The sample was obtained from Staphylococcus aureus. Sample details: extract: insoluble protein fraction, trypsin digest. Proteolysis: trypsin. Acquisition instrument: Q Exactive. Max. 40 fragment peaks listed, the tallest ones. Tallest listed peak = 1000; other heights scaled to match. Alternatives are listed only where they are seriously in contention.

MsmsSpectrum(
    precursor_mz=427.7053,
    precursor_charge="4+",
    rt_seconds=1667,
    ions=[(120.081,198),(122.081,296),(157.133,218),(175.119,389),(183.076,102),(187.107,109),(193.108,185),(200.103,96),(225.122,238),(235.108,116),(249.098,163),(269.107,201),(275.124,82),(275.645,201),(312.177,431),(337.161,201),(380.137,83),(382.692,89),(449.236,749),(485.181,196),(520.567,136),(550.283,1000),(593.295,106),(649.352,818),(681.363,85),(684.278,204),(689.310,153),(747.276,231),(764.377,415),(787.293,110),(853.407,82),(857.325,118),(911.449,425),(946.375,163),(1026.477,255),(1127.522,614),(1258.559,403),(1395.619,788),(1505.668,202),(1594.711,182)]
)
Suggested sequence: LAQHMTDFDVTHHR
How sure: secure, 99%
Mods: none
Elemental formula: C73H110N24O22S
Theoretical neutral mass: 1706.7947 Da
Bond coverage: 12 of 13
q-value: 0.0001
From protein: Peroxide-responsive repressor PerR (perR, Q9RQL3)
Protein positions: 122-135
Precursor neutral mass: 1706.792 Da
Stretches of unproven order: A2-Q3
Fragment annotation: 175.119: y(1); 312.177: y(2); 449.236: y(3); 225.122: y(3)^2; 550.283: y(4); 275.645: y(4)^2; 649.352: y(5); 764.377: y(6); 382.692: y(6)^2; 911.449: y(7); 1026.477: y(8); 1127.522: y(9); 1258.559: y(10); 1395.619: y(11); 1594.711: y(13); 689.310: y(11)-H2O^2; 1505.668: y(12)-H2O; 157.133: a(2); 200.103: internal AQ; 269.107: internal HM; 275.124: internal HH; 337.161: internal AQH; 485.181: internal HMTD; 120.081: immonium F